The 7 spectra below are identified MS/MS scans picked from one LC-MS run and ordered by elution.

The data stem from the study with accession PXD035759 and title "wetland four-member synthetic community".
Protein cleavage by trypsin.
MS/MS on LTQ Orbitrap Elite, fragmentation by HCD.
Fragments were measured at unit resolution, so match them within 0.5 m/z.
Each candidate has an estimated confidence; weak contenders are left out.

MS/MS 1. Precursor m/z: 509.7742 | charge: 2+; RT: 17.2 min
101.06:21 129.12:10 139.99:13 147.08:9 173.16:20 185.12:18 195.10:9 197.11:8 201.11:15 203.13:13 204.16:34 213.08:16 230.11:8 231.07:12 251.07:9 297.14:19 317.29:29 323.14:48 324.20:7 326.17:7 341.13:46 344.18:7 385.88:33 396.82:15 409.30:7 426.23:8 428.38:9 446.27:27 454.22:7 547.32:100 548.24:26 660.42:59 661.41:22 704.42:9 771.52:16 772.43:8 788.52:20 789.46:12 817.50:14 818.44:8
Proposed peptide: ETQITQ(deam)LGK 99%
Modifications: deamidation on Q6; Precursor neutral mass: 1017.534 Da; Residues whose order the peaks leave open: E1-T2
Annotation: 147.08 y1 +K | 204.16 y2 +G | 317.29 y3 +L | 446.27 y4 +Q(deam) | 547.32 y5 +T | 660.42 y6 +I | 788.52 y7 +Q | 231.07 b2 +ET | 129.12 y1-H2O | 771.52 y7-NH3 | 385.88 y7-H2O++ | 213.08 b2-H2O | 341.13 b3-H2O | 454.22 b4-H2O | 203.13 a2 | 548.24 y5 13C | 661.41 y6 13C | 772.43 y7-NH3 13C | 789.46 y7 13C

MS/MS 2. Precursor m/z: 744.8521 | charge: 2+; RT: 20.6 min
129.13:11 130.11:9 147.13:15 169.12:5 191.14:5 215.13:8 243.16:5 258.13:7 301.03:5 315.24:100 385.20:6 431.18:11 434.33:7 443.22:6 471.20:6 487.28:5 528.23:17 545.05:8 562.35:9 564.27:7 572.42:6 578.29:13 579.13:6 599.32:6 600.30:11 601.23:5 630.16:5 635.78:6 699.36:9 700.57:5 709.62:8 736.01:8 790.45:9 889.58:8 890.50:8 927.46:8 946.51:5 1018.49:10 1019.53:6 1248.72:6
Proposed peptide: AFDHQ(deam)VLDQSAEK 98%
Modifications: deamidation on Q5; Precursor neutral mass: 1487.690 Da; Residues whose order the peaks leave open: L7-D8, S10-E12
Annotation: 147.13 y1 +K | 434.33 y4 +SAE | 562.35 y5 +Q | 790.45 y7 +LD | 889.58 y8 +V | 1018.49 y9 +Q(deam) | 578.29 y10++ +H | 635.78 y11++ +D | 709.62 y12++ +F | 471.20 b4 | 600.30 b5 +Q(deam) | 699.36 b6 +V | 927.46 b8 +LD | 528.23 b9++ +Q | 129.13 y1-H2O | 258.13 y2-H2O | 191.14 a2 | 443.22 a4 | 572.42 a5 | 736.01 prec-H2O++ | 601.23 b5 13C | 1019.53 y9 13C

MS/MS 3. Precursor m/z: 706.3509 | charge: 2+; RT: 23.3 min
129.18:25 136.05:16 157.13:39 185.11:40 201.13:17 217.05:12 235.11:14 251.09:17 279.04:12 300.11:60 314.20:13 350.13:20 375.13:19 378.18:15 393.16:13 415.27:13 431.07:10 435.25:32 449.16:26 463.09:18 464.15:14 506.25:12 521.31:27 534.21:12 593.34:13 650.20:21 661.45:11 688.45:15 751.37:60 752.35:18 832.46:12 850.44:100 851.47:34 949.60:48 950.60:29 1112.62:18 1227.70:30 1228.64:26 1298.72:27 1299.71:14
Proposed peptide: IAN(deam)YVVTEGTTDK 99%
Modifications: deamidation on N3; Precursor neutral mass: 1410.687 Da; Residues whose order the peaks leave open: G9-K13
Annotation: 521.31 y5 | 650.20 y6 +E | 751.37 y7 +T | 850.44 y8 +V | 949.60 y9 +V | 1112.62 y10 +Y | 1227.70 y11 +N(deam) | 1298.72 y12 +A | 185.11 b2 +IA | 300.11 b3 +N(deam) | 463.09 b4 +Y | 661.45 b6 +VV | 129.18 y1-H2O | 832.46 y8-H2O | 157.13 a2 | 435.25 a4 | 534.21 a5 | 136.05 Y immonium | 752.35 y7 13C | 851.47 y8 13C | 950.60 y9 13C | 1228.64 y11 13C | 1299.71 y12 13C

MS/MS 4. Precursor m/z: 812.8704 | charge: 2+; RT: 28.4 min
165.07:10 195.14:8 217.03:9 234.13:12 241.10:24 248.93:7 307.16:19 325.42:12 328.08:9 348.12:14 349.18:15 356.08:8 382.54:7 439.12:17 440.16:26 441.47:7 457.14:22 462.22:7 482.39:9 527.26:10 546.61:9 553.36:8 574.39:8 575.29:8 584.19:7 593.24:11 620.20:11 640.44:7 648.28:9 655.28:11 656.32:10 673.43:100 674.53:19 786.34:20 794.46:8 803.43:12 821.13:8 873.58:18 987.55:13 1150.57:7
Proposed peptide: EEDTYNSIPNIN(deam)SK 85%; alternatively EEDTYNSIPN(deam)INSK 5%
Same sequence; the site is what is uncertain.
Modifications: deamidation on N12; Precursor neutral mass: 1623.726 Da; Residues whose order the peaks leave open: E1-T4, P9-N10, S13-K14
Annotation for the leading candidate: 234.13 y2 +SK | 349.18 y3 +N(deam) | 462.22 y4 +I | 673.43 y6 +PN | 786.34 y7 +I | 873.58 y8 +S | 987.55 y9 +N | 1150.57 y10 +Y | 655.28 y6-H2O | 241.10 b2-H2O | 356.08 b3-H2O | 457.14 b4-H2O | 620.20 b5-H2O | 674.53 y6 13C

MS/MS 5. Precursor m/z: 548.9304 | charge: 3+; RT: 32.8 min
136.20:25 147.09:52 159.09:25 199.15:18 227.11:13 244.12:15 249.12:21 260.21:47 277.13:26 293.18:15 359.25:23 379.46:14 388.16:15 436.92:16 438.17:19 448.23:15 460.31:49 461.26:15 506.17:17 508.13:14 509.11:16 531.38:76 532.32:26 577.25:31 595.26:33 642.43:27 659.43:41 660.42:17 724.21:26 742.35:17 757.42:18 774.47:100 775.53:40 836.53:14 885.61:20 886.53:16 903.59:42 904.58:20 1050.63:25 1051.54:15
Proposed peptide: ASGSYEFEDQATVLK 99%
Modifications: none; Precursor neutral mass: 1643.769 Da; Residues whose order the peaks leave open: A1-S2, G3-E6
Annotation: 147.09 y1 +K | 260.21 y2 +L | 359.25 y3 +V | 460.31 y4 +T | 531.38 y5 +A | 659.43 y6 +Q | 774.47 y7 +D | 388.16 y7++ | 903.59 y8 +E | 1050.63 y9 +F | 159.09 b2 +AS | 595.26 b6 | 742.35 b7 +F | 642.43 y6-NH3 | 757.42 y7-NH3 | 448.23 b5-H2O | 577.25 b6-H2O | 136.20 Y immonium | 461.26 y4 13C | 532.32 y5 13C | 660.42 y6 13C | 775.53 y7 13C | 904.58 y8 13C | 1051.54 y9 13C

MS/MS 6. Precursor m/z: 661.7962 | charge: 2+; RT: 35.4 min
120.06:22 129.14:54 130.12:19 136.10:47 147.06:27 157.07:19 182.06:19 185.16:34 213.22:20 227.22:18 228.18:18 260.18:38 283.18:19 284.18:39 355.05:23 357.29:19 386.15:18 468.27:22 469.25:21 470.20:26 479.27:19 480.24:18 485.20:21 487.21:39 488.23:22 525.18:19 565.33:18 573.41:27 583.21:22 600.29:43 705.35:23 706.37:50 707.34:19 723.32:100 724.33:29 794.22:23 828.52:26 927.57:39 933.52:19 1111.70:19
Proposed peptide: DGSLNIPESGNGY 90%
Modifications: none; Precursor neutral mass: 1321.578 Da; Residues whose order the peaks leave open: D1-S3, L4-N5, P7-G12
Annotation: 182.06 y1 +Y | 723.32 y7 | 260.18 b3 +DGS | 487.21 b5 +LN | 600.29 b6 +I | 479.27 y5-H2O | 705.35 y7-H2O | 355.05 b4-H2O | 470.20 b5-NH3 | 583.21 b6-NH3 | 136.10 Y immonium | 724.33 y7 13C

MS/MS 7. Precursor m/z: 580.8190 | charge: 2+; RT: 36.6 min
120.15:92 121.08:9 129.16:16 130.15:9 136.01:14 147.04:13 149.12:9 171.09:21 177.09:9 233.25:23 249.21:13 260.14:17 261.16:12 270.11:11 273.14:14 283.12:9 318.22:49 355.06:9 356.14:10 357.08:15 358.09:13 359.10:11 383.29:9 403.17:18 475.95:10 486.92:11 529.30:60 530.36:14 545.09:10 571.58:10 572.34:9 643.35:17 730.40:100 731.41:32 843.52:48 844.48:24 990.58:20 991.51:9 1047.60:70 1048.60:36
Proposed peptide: IGFLSNPGDLK 99%
Modifications: none; Precursor neutral mass: 1159.623 Da; Residues whose order the peaks leave open: P7-D9
Annotation: 147.04 y1 +K | 260.14 y2 +L | 529.30 y5 +PGD | 643.35 y6 +N | 730.40 y7 +S | 843.52 y8 +L | 990.58 y9 +F | 1047.60 y10 +G | 171.09 b2 +IG | 318.22 b3 +F | 129.16 y1-H2O | 486.92 y9-H2O++ | 120.15 F immonium | 530.36 y5 13C | 731.41 y7 13C | 844.48 y8 13C | 991.51 y9 13C | 1048.60 y10 13C